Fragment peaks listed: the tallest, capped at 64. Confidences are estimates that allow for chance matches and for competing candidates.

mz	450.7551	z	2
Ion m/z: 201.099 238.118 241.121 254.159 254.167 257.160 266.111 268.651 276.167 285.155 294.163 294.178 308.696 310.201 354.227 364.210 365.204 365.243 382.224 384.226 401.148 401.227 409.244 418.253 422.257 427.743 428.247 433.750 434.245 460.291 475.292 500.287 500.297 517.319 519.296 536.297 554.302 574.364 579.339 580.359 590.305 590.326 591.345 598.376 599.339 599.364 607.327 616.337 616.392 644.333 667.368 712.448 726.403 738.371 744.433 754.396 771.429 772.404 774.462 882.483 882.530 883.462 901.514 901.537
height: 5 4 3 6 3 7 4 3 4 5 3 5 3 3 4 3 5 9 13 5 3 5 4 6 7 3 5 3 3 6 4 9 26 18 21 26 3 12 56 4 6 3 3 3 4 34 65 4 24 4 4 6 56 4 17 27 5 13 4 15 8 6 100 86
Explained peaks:
| m/z | ion |
|---|---|
| 254.159 | b2 |
| 268.651 | b5^2 |
| 294.178 | y2 |
| 354.227 | a3 |
| 364.210 | b3-H2O |
| 382.224 | b3 |
| 519.296 | y5 |
| 536.297 | b5 |
| 579.339 | a6 |
| 590.305 | b6-NH3 |
| 607.327 | b6 |
| 726.403 | a7 |
| 754.396 | b7 |
Proposed sequence: RPQPGAFK (prob. 0.95)
Modifications: none
Chemical formula: C41H65N13O10
Theoretical neutral mass: 899.4977 Da
Error: -2.3 ppm
Share of listed intensity explained: 35%
Cleavages seen: 5 of 7
Protein: Uncharacterized protein (CCNA_00076, A0A0H3C5W4)
Position in protein: 49-56
Neutral mass: 899.496 Da
Stretches of unproven order: R1-P2, P4-G5

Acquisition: Sampled organism(s): Caulobacter vibrioides NA1000. The sample: strain: NA1000; medium: PYE. The proteins were cleaved with trypsin. Spectra were acquired on timsTOF Pro.